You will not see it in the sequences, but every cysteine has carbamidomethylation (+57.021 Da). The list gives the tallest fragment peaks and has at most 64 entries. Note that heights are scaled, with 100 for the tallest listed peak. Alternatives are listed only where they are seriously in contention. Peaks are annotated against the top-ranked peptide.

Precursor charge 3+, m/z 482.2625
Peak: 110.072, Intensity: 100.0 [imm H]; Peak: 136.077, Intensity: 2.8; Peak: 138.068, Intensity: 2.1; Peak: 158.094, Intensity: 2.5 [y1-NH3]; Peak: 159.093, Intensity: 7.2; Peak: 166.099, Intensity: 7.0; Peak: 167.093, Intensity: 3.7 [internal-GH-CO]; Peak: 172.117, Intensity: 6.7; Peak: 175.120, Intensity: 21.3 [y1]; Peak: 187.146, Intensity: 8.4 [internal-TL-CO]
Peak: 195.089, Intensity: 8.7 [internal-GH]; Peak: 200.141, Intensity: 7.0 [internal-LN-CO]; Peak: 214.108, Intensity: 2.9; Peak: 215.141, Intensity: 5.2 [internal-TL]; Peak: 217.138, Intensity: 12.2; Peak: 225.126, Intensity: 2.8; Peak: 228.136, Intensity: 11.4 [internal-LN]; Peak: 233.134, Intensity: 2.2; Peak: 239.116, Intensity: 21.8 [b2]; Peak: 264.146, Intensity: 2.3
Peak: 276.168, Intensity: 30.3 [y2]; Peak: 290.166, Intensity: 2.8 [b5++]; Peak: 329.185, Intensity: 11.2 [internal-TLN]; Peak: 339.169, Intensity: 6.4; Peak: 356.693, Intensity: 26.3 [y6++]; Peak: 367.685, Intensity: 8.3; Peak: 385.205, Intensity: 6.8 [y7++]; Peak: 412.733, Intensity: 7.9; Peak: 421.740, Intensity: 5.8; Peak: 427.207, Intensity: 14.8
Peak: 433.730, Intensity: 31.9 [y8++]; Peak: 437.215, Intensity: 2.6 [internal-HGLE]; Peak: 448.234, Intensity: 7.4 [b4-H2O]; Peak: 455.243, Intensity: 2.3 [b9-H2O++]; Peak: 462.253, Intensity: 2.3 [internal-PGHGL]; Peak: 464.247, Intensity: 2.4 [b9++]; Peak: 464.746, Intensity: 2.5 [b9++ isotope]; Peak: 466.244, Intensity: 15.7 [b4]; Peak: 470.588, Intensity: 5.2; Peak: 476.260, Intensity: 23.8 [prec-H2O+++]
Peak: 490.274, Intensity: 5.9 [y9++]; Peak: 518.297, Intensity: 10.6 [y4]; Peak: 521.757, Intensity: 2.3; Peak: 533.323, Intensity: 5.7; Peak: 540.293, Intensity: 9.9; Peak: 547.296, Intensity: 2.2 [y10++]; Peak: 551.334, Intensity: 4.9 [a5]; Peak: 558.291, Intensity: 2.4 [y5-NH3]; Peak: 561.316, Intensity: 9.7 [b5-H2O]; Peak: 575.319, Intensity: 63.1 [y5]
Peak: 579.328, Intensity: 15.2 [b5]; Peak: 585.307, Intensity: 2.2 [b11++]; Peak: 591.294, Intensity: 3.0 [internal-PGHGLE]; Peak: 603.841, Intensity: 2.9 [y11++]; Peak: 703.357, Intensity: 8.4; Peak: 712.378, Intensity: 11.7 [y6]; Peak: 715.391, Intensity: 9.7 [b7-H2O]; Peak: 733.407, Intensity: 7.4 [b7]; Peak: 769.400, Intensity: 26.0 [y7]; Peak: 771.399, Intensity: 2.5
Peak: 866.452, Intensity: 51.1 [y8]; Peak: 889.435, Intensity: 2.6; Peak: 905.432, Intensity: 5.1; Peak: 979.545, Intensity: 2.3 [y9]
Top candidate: HTLNLPGHGLETR
Match confidence: 99%
Modified residues: none
Elemental formula: C62H101N21O19
Calculated monoisotopic mass: 1443.7583 Da
Precursor mass error: +5.1 ppm
Matched intensity: 82%
Backbone bonds with an ion: 10 of 12
From protein: Kallistatin (SERPINA4, P29622)
Position in protein: 126-138
Observed mass: 1443.766 Da
Order not shown by the fragments: H1-T2, L10-E11
Another precursor seems to contribute: M[+15.9949]LQDQEHHWYLHDR [z=4] - y3 427.207, y4 540.293, y5 703.357, y6 889.435

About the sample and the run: The sample was taken from Homo sapiens. Fragmentation technique: HCD.